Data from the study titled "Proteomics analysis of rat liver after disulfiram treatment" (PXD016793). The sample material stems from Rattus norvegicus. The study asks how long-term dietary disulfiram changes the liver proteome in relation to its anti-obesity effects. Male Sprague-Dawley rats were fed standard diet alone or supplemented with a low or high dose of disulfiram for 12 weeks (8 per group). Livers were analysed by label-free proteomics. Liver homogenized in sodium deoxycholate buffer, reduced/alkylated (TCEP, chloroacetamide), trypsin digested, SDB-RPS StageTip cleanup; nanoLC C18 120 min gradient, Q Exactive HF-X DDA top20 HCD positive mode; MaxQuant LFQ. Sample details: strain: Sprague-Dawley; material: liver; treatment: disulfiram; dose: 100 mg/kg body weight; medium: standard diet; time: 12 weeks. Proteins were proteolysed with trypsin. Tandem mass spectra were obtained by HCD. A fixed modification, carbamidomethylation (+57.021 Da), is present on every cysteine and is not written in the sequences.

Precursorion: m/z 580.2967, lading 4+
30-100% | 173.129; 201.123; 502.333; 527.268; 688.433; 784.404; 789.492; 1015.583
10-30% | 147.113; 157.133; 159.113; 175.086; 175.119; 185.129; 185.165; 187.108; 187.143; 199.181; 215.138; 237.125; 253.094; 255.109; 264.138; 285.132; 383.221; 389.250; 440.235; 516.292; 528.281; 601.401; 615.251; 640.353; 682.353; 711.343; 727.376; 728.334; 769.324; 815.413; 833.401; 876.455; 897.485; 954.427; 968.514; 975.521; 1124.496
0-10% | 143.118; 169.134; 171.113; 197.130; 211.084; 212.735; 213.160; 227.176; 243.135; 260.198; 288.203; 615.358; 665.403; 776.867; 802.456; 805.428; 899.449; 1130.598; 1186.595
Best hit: NGT(-18.01)ISVVLGGDHSMAIGSISGHAR
Match probability: 50%
Other possibilities: NGTIS(-18.01)VVLGGDHSMAIGSISGHAR - 35%
The doubt is over which residue is modified.
Source protein: Arginase-1 (Arg1, P07824)
Observed mass: 2317.158 Da
Annotation (best match): y1 at 175.12; y7+++ at 243.14; b3 at 255.11; y5++ at 264.14; y3 at 383.22; y4 at 440.24; y5 at 527.27; y6 at 640.35; b15++ at 711.34; y7 at 727.38; y16++ at 776.87; y8 at 784.40; y17++ at 833.40; y9 at 897.49; y10 at 968.51; y12 at 1186.60